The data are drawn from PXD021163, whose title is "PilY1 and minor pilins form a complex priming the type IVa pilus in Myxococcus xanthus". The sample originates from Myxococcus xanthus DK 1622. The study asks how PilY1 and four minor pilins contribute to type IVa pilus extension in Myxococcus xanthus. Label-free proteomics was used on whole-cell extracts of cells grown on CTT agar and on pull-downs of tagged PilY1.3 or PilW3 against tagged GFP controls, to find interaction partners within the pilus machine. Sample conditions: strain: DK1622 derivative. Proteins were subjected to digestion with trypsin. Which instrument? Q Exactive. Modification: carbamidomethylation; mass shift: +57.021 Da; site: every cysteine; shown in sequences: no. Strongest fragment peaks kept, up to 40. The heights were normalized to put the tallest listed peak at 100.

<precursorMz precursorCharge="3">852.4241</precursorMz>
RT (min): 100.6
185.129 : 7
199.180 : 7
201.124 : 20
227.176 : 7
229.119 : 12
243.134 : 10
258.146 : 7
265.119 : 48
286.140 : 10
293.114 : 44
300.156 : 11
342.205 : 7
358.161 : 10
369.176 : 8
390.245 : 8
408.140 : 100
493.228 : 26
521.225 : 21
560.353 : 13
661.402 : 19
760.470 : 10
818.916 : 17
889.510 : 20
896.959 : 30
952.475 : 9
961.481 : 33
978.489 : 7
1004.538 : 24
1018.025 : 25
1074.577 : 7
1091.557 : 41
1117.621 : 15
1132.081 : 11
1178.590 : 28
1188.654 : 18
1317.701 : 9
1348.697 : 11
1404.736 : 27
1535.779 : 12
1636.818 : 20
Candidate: YEDIIEGVTMSEALDEVTGLSRK, confident, 99%
Modifications: none; Chemical formula: C109H179N27O41S; Mass error: +1.3 ppm; Intensity explained: 87%; Cleavages seen: 17 of 22; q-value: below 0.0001
What each peak is: y3+ at 390.245; y5+ at 560.353; y6+ at 661.402; y7+ at 760.470; y8+ at 889.510; y9+ at 1004.538; y10+ at 1117.621; y11+ at 1188.654; y12+ at 1317.701; y13+ at 1404.736; y14+ at 1535.779; y15+ at 1636.818; y15++ at 818.916; y17++ at 896.959; y18++ at 961.481; y19++ at 1018.025; y21++ at 1132.081; b2+ at 293.114; b3+ at 408.140; b4+ at 521.225; y18-H2O++ at 952.475; a2+ at 265.119; a4+ at 493.228; int(AL) at 185.129; int(II-CO) at 199.180; int(VT) at 201.124; int(II) at 227.176; int(DI) at 229.119; int(IE) at 243.134; int(GVT) at 258.146; int(EGV) at 286.140; int(IEG) at 300.156; int(DII) at 342.205; int(EDI) at 358.161